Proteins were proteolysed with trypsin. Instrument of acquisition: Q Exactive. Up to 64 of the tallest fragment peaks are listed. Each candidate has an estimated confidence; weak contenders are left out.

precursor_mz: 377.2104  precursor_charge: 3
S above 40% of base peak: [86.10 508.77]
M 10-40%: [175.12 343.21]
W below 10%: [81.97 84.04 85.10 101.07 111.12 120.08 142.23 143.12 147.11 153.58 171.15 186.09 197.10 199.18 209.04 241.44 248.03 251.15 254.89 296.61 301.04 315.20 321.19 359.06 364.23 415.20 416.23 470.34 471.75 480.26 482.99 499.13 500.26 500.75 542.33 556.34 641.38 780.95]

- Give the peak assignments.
  y1 +R 175.12, y3 +PA 343.21, y5 +GR 556.34, y7^2+ +QF 416.23, y8^2+ +Q 480.26, y9^2+ +G 508.77, y8-17^2+ 471.75, y9-17^2+ 500.26, a2 143.12, internal GQ 186.09, Imm-Q-17 84.04, Imm-L/I 86.10, Imm-Q 101.07, Imm-F 120.08

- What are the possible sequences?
  LGQQFGRPAR (99%)

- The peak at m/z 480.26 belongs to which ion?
  The peak at m/z 480.26 is y8^2+: the last 8 residues (QQFGRPAR), charge 2+.

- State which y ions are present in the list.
  y1, y3, y5, y7, y8 and y9.

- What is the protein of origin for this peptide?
  RNA polymerase sigma factor (rpoD, A0A0K2G796), residues 291 to 300.